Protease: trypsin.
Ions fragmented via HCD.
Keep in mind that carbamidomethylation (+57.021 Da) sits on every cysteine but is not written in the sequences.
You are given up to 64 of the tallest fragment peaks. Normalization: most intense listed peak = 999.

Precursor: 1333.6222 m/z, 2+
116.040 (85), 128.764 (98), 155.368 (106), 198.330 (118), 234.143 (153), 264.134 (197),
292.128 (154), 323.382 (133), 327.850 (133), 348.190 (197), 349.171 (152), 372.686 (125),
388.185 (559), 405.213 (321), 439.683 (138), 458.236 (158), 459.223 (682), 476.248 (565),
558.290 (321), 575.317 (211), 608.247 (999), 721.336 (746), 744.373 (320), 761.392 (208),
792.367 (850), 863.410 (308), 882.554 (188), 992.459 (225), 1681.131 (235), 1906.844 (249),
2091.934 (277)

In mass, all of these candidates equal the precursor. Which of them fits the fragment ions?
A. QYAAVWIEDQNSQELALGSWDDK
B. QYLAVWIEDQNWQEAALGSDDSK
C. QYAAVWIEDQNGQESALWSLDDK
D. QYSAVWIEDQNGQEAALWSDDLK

QYLAVWIEDQNWQEAALGSDDSK, option B.

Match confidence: confident
Fragment matches: y6 (608.25) | y8 (792.37) | y7 (721.34) | b4-NH3 (459.22) | b4 (476.25) | b3-NH3 (388.19) | b5-NH3 (558.29) | b3 (405.21) | b6-NH3 (744.37) | y9 (863.41) | y18 (2091.93) | y10 (992.46) | b5 (575.32) | b6 (761.39) | internal YLA (348.19) | a2 (264.13) | b4-H2O (458.24) | b2 (292.13) | y2 (234.14) | y3 (349.17)